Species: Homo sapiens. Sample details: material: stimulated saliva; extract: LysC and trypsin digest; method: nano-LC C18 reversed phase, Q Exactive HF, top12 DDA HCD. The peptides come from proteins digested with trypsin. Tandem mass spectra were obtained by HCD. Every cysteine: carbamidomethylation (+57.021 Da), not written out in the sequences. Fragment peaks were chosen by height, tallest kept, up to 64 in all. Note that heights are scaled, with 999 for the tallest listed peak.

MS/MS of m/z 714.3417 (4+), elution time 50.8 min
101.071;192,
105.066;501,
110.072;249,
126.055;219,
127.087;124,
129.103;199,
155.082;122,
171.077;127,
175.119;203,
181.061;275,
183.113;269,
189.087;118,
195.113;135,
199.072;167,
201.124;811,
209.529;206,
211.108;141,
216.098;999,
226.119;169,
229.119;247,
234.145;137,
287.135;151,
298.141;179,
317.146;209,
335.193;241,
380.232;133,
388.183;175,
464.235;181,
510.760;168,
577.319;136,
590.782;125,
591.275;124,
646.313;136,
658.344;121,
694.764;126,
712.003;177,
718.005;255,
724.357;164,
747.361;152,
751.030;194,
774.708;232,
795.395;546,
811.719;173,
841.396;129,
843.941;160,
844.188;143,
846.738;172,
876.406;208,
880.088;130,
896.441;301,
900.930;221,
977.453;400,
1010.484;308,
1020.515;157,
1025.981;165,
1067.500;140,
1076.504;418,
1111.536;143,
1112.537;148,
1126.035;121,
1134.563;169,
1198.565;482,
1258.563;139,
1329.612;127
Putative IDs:
1) SQTSQAVTGGHTQIQAGSHTETVEQDR isolated at M+1 - 90%
Modifications: none; Share of listed intensity explained: 38%; Protein: Cornulin (CRNN, Q9UBG3); Measured neutral mass: 2853.338 Da (M+1 peak)
Identified fragments: 175.119 y1, 646.313 y5, 747.361 y6, 876.406 y7, 977.453 y8, 1258.563 y11, 1329.612 y12, 1025.981 y19(2+), 1076.504 y20(2+), 718.005 y20(3+), 1126.035 y21(2+), 751.030 y21(3+), 774.708 y22(3+), 880.088 y25(3+), 216.098 b2, 317.146 b3, 841.396 y15-NH3(2+), 1067.500 y20-H2O(2+), 199.072 b2-NH3, 287.135 internal SQA, 388.183 internal TSQA, 101.071 immonium Q, 110.072 immonium H